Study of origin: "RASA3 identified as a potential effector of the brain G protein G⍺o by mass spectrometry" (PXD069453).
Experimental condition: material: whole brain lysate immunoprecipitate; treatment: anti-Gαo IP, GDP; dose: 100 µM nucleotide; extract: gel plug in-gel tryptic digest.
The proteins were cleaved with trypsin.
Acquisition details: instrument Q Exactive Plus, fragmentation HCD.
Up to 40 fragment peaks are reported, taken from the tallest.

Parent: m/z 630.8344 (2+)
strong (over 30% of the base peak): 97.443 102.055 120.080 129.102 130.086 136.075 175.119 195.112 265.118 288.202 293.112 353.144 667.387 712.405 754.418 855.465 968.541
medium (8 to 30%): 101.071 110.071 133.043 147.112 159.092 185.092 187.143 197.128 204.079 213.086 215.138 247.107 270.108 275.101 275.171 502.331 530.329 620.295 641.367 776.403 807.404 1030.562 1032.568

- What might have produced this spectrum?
  EYLTSHLEIR, probability 99%

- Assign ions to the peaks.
  102.055 a1
110.071 imm(H)
136.075 imm(Y)
175.119 y1
187.143 internal LT-CO
197.128 internal LT-H2O
215.138 internal LT
265.118 a2
275.101 b2-H2O
288.202 y2
293.112 b2
530.329 y4
667.387 y5
754.418 y6
855.465 y7
968.541 y8

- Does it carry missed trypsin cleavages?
  Zero missed sites.

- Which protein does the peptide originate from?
  Nck-associated protein 1 (Nckap1, P28660), residues 706 to 715.

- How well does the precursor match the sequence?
  Error in ppm: +2.6 (calculated m/z 630.8328).

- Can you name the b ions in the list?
  b2.